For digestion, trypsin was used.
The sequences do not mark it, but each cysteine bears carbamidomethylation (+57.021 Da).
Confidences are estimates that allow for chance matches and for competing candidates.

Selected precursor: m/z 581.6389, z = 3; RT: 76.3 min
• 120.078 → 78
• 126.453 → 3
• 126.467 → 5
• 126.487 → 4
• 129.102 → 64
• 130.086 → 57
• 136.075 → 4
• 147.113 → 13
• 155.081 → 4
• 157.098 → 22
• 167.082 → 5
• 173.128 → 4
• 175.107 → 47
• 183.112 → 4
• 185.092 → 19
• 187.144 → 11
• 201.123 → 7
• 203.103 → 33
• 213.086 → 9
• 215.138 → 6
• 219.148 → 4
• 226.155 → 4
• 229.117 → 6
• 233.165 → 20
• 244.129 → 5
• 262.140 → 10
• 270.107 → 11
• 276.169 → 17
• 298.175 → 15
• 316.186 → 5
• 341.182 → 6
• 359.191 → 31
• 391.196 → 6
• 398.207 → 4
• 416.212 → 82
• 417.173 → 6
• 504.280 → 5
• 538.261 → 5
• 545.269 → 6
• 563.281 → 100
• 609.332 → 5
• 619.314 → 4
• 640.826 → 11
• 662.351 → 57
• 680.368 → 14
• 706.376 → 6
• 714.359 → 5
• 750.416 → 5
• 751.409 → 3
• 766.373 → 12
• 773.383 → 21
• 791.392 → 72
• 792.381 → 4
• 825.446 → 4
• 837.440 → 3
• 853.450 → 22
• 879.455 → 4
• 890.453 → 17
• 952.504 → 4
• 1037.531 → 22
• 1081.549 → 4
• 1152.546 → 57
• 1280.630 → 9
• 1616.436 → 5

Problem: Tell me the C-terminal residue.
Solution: K, that is, lysine.

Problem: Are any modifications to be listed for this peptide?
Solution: No reportable modification.

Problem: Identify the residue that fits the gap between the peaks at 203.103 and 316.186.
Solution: A gap of 113.083 fits leucine or isoleucine (L/I), residue mass 113.084.

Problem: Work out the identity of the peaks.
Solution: 147.11 y1 +K, 262.14 y2 +D, 359.19 y3 +P, 416.21 y4 +G, 563.28 y5 +F, 662.35 y6 +V, 791.39 y7 +E, 890.45 y8 +V, 1037.53 y9 +F, 1152.55 y10 +D, 640.83 y11^2 +K, 714.36 y12^2 +F, 203.10 b2 +TT, 316.19 b3 +I, 706.38 b6 +FKD, 853.45 b7 +F, 952.50 b8 +V, 1081.55 b9 +E, 129.10 y1-H2O, 130.09 y1-NH3, 244.13 y2-H2O, 341.18 y3-H2O, 398.21 y4-H2O, 545.27 y5-H2O, 773.38 y7-H2O, 185.09 b2-H2O, 298.18 b3-H2O, 175.11 a2, 825.45 a7, 155.08 GP internal, 187.14 TI-CO internal, 201.12 VE-CO internal, 213.09 PD internal, 215.14 TI internal, 229.12 VE internal, 270.11 GPD internal, 276.17 FK internal, 391.20 FKD internal, 417.17 FGPD internal, 504.28 IFKD internal, 538.26 FKDF internal, 120.08 F immonium

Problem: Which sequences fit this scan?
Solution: TTIFKDFVEVFGPDK (99%)

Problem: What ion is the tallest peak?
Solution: That peak, m/z 563.281, is y5: the last 5 residues (FGPDK), charge 1+.